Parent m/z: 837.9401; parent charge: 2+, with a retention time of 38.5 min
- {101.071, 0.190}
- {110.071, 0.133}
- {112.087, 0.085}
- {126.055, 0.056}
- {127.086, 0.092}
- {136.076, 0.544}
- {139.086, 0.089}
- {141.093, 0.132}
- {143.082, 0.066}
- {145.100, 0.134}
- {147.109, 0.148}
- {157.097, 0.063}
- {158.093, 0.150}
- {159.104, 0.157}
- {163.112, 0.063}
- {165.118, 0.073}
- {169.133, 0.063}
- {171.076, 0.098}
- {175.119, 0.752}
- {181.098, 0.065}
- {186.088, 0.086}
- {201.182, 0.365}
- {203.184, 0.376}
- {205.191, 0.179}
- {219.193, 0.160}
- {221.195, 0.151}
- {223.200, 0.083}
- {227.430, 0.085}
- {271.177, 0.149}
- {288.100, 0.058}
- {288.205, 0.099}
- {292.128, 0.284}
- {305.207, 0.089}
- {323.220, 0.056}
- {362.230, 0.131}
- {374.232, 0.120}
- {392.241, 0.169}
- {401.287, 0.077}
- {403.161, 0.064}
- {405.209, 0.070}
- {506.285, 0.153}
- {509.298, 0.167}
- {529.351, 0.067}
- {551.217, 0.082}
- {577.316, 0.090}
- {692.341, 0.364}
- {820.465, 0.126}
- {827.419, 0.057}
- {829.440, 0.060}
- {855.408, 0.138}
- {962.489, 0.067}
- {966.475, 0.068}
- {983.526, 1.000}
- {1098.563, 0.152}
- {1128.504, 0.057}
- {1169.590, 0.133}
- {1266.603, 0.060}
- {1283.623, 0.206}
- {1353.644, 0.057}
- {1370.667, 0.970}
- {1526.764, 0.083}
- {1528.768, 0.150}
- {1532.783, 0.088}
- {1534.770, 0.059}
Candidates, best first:
1. (+304.21)-SNADYQYQLLR: 0.99
Calculated monoisotopic mass: 1673.8680 Da
Matched intensity: 60%
Bond coverage: 9 of 10
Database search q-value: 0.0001
Precursor neutral mass: 1673.866 Da
Order not fixed by the main ion series: Q6-Y7
Identified fragments: imm. Q = 101.071, imm. R-NH3 = 112.087, imm. Y = 136.076, y1-NH3 = 158.093, y1 = 175.119, int NA = 186.088, y2-NH3 = 271.177, y2 = 288.205, int YQ = 292.128, b1 = 392.241, y3 = 401.287, int YQL = 405.209, b2 = 506.285, y4 = 529.351, b3 = 577.316, b4 = 692.341, y6 = 820.465, a5 = 827.419, prec-NH3 2+ = 829.440, b5 = 855.408, y7 = 983.526, y8 = 1098.563, b7-H2O = 1128.504, y9 = 1169.590, y10-NH3 = 1266.603, y10 = 1283.623, b9-NH3 = 1370.667

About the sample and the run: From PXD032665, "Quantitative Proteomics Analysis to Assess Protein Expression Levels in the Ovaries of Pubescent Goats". Source species: Capra hircus. Sample details: strain: Anhui white goat; material: ovary; itraq mix: prepubertal and pubertal ovaries. The protease used was trypsin. For these measurements the instrument was Q Exactive HF.